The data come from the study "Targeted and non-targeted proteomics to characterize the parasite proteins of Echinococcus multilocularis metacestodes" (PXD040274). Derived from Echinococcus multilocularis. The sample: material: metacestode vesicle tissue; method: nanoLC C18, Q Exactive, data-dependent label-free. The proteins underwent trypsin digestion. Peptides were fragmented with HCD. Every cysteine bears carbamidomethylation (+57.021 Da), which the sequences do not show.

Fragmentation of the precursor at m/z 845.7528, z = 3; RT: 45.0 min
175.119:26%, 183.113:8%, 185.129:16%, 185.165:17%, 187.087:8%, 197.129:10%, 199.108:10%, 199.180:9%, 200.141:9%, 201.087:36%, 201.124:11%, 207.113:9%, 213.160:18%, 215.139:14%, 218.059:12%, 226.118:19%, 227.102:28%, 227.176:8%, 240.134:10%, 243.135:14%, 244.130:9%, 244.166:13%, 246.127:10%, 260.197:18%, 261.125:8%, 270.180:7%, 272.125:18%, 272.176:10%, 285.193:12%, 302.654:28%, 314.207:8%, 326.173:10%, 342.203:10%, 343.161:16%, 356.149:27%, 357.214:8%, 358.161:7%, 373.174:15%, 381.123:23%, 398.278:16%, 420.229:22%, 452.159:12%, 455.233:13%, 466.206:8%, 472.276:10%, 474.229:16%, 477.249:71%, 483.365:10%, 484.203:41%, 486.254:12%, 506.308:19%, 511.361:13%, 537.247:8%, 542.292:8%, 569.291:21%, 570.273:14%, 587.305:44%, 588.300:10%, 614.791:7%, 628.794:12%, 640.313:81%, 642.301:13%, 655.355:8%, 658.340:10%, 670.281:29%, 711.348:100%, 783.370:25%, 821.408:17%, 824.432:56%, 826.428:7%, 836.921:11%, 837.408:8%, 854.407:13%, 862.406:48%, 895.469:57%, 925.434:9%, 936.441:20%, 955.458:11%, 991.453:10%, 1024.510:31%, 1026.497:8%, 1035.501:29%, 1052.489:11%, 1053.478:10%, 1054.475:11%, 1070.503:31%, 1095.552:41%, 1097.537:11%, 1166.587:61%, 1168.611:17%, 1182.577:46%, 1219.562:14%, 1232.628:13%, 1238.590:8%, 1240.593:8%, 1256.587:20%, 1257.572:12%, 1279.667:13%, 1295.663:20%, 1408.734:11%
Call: DKELTPEEQWIAAEAIAYGCIK
How sure: 99%
Modified residues: only the fixed ones | Chemical formula: C113H175N27O37S | Calculated mass: 2534.2363 Da | Error: +0.1 ppm | Share of listed intensity explained: 60% | Protein match: arginine--tRNA ligase (EmuJ_000348100, A0A068XVN0) | Taxon: Echinococcus multilocularis | Measured neutral mass: 2534.237 Da | Order not fixed by the main ion series: D1-K2, P6-Q9, I21-K22
Marked peaks: {"185.13": "internal IA", "187.09": "b3++", "197.13": "internal LT-H2O", "199.11": "internal TP", "201.09": "internal AE", "215.14": "internal LT", "218.06": "internal GC", "226.12": "b2-H2O", "227.10": "b2-NH3", "243.14": "internal EL", "244.13": "b2", "260.20": "y2", "272.13": "internal AAE", "343.16": "internal AAEA", "356.15": "b3-NH3", "373.17": "b3", "381.12": "internal YGC", "420.23": "y3", "452.16": "internal AYGC", "472.28": "internal KELT", "477.25": "y4", "484.20": "internal PEEQ", "486.25": "b4", "569.29": "b5-H2O", "570.27": "b5-NH3", "587.31": "b5", "628.79": "b10++", "640.31": "y5", "670.28": "internal PEEQW", "711.35": "y6", "783.37": "internal PEEQWI", "824.43": "y7", "895.47": "y8", "1024.51": "y9", "1052.49": "b9-H2O", "1053.48": "b9-NH3", "1054.48": "b9-NH3 13C", "1070.50": "b9", "1095.55": "y10", "1166.59": "y11", "1238.59": "b10-H2O", "1256.59": "b10", "1279.67": "y12"}